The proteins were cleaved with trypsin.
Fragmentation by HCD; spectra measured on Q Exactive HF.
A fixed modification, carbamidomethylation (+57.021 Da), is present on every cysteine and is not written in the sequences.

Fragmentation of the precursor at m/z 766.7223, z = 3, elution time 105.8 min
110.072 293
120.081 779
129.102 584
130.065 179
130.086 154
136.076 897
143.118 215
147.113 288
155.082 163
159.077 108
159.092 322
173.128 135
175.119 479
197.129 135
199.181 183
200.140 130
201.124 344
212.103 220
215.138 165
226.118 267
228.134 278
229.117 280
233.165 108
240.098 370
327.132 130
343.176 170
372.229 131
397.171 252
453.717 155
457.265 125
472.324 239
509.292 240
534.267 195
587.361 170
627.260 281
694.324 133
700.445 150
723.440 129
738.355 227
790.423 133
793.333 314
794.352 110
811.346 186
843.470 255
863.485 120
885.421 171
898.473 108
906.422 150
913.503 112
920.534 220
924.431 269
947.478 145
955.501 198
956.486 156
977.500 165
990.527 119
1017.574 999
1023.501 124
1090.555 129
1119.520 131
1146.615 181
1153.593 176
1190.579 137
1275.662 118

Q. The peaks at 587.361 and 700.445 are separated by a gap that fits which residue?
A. Subtraction gives 113.084, which matches the residue mass of leucine or isoleucine (L/I) (113.084).

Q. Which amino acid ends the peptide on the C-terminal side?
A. Arginine, written R.

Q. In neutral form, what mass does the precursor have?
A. 2297.145 Da, from (m/z − 1.00728) × 3.

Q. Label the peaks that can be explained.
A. 175.119 = y1, 472.324 = y4, 587.361 = y5, 700.445 = y6, 863.485 = y7, 920.534 = y8, 1017.574 = y9, 509.292 = y9++, 1146.615 = y10, 1275.662 = y11, 627.260 = b5, 811.346 = b7, 924.431 = b8, 1023.501 = b9, 793.333 = b7-H2O, 397.171 = b7-H2O++, 906.422 = b8-H2O, 453.717 = b8-H2O++, 155.082 = int(PG), 173.128 = int(SI-CO), 201.124 = int(SI), 212.103 = int(NP), 229.117 = int(VE), 110.072 = immonium H, 120.081 = immonium F, 136.076 = immonium Y

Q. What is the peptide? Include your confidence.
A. NHFNNPSIVEEPGYLDALIR, 0.99

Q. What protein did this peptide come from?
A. Peroxidase (GEV33_005954, A0A8J6HM67), residues 510 to 529.

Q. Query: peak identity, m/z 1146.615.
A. That's y10 at m/z 1146.615, in other words the last 10 residues (EPGYLDALIR), charge 1+.